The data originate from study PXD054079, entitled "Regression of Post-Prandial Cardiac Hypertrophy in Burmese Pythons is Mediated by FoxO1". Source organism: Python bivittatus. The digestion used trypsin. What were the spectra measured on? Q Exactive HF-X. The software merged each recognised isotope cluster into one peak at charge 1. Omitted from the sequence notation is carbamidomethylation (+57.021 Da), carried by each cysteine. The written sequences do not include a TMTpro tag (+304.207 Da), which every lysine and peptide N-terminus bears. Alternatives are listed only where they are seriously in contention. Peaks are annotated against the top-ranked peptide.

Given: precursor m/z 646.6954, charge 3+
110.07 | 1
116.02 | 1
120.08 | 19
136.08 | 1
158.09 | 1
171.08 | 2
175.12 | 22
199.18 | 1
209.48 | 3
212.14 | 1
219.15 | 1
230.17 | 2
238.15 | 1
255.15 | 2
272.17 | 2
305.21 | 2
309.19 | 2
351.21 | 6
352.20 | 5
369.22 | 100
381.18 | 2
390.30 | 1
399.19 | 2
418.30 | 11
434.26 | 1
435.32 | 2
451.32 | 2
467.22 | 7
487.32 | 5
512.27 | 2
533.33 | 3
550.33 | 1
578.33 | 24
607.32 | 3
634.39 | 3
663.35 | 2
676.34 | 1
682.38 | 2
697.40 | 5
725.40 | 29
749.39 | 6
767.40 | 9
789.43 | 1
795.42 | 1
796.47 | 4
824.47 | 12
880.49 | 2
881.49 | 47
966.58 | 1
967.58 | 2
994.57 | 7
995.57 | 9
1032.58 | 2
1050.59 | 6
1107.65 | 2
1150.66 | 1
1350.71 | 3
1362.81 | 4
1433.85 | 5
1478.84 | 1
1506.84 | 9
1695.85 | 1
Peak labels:
mz,ion
175.12,y1 +R
272.17,y2 +P
369.22,y3 +P
418.30,b1 +L
578.33,b2 +C
725.40,b3 +F
824.47,b4 +V
881.49,b5 +G
994.57,b6 +L
1107.65,b7 +I
158.09,y1-NH3
255.15,y2-NH3
351.21,y3-H2O
352.20,y3-NH3
467.22,y4-NH3
767.40,y7-CH4SO
880.49,y8-CH4SO
1050.59,y10-CH4SO
390.30,a1
550.33,a2
697.40,a3
796.47,a4
966.58,a6
120.08,immonium F
305.21,tag ion
995.57,b6 13C
Top hit: LCFVGLISM[Oxidation]IDPPR (0.90)
Modifications: oxidation on M9; Elemental formula: C81[13C]7H145N19[15N]2O23S2; Precursor mass error: +10.5 ppm; Cleavages seen: 10 of 13; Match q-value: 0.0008; Observed mass: 1937.064 Da